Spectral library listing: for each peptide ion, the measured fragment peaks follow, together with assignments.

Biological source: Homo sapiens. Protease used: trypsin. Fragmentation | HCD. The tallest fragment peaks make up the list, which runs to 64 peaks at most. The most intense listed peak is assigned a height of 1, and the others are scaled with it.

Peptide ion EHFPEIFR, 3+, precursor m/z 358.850
110.072	0.07 [H immonium]
116.071	0.05
118.311	0.03
120.081	0.33 [F immonium]
140.157	0.04
158.091	0.07 [y1-17]
166.061	0.06
175.119	0.52 [y1]
190.097	0.09
197.128	0.06
221.103	0.11
222.717	0.04
233.116	0.05
237.071	0.04
249.098	0.52 [b2-18]
250.842	0.05
267.108	0.35 [b2]
295.119	0.05
305.161	0.25 [y2-17]
313.129	0.08
322.187	1.00 [y2]
330.158	0.06
396.166	0.41 [b3-18]
410.181	0.10
414.177	0.76 [b3]
435.270	0.59 [y3]
534.345	0.06
546.302	0.34 [y4-18]
640.269	0.06 [b5]
643.373	0.06
819.494	0.10
Est. probability: 0.99

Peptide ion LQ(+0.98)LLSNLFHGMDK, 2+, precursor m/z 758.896
110.072	0.07 [H immonium]
120.082	0.10 [F immonium]
129.103	0.11 [y1-18]
130.087	0.05 [y1-17]
131.118	0.06
136.076	0.13
147.113	0.12 [y1]
157.134	0.12
159.092	0.04
175.119	0.05
185.129	0.06
199.181	0.14 [int LL-28]
201.124	0.12 [int LS]
215.140	0.37 [a2]
225.124	0.04 [b2-18]
226.119	0.04
227.176	0.08 [int LL]
242.151	0.25
243.135	1.00 [b2]
262.141	0.10 [y2]
299.062	0.07
315.168	0.05 [int LSN]
355.234	0.11
356.219	0.46 [b3]
393.181	0.04 [y3]
441.160	0.04 [int HGMD]
441.310	0.04 [a4]
450.203	0.27 [y4]
469.304	0.04 [b4]
524.748	0.07 [y9^2]
569.257	0.04 [y5-18]
581.291	0.11 [y10^2]
587.262	0.34 [y5]
599.298	0.04
629.323	0.05 [y11-17^2]
637.834	0.24 [y11^2]
678.394	0.04
693.353	0.06 [y12-18^2]
693.846	0.07 [y12-17^2]
702.362	0.08
702.855	0.07
734.333	0.28 [y6]
749.897	0.04 [prec-18^2]
750.391	0.06 [prec-17^2]
787.362	0.05
847.414	0.14 [y7]
868.540	0.05
902.383	0.07
920.396	0.04
932.974	0.04
944.449	0.04
961.459	0.25 [y8]
1015.468	0.05
1030.484	0.07 [y9-18]
1031.475	0.11
1048.492	0.90 [y9]
1067.595	0.04 [b9]
1128.557	0.04
1143.543	0.05
1144.562	0.06
1161.574	0.43 [y10]
1256.645	0.05 [y11-18]
1274.660	0.40 [y11]
1370.692	0.04 [b12]
Est. probability: 0.99

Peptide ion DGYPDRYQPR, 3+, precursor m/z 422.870
119.050	0.01
127.051	0.01
136.076	0.47 [Y immonium]
145.061	0.01 [a2]
173.056	0.01 [b2]
173.079	0.03
175.119	0.04 [y1]
250.988	0.06
253.142	0.02
255.146	0.04 [y2-17]
272.174	0.07 [y2]
273.087	0.01
284.008	0.02
290.114	0.05
311.163	0.08 [y7^3]
313.025	0.01
360.201	0.14 [y5^2]
387.197	0.02
417.718	0.06 [y6^2]
456.952	0.02
457.009	0.01
457.727	0.09 [y7-17^2]
466.242	1.00 [y7^2]
534.250	0.01
539.265	0.01 [y8-17^2]
547.774	0.08 [y8^2]
563.296	0.01 [y4]
572.325	0.02
576.287	0.05 [y9^2]
660.316	0.03 [int PDRYQ]
701.363	0.04
702.373	0.06 [y5-17]
817.395	0.01 [y6-17]
Est. probability: 0.99